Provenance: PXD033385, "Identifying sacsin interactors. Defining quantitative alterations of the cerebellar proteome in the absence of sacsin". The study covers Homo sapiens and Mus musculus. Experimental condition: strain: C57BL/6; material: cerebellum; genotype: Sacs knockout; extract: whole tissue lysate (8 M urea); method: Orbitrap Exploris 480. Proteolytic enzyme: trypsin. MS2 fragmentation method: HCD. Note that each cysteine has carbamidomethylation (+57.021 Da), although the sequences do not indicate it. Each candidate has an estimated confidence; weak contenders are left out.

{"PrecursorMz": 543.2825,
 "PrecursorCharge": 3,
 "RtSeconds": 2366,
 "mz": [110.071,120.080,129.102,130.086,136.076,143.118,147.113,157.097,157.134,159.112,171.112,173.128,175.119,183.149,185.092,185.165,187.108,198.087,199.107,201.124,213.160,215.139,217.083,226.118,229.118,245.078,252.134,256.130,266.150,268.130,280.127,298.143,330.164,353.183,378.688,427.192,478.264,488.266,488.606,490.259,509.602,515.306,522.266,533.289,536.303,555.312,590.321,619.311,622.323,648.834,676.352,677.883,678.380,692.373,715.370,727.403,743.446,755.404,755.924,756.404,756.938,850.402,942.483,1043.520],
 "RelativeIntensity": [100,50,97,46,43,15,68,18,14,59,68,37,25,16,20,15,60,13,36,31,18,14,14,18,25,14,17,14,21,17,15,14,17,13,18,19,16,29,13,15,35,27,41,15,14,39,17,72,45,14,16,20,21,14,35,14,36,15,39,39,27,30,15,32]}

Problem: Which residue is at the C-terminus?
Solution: K, lysine.

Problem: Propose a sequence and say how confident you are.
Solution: TPSVSLTSVHPDLM[Oxidation]K - 0.99

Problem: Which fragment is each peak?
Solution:
110.071 → immonium H
129.102 → y(1)-18
130.086 → y(1)-17
147.113 → y(1)
171.112 → a(2)
199.107 → b(2)
268.130 → b(3)-18
378.688 → y(6)^2+
509.602 → y(14)^3+
555.312 → y(5)-64
590.321 → y(11)-64^2+
619.311 → y(5)
622.323 → y(11)^2+
692.373 → y(6)-64
715.370 → y(13)^2+
1043.520 → y(9)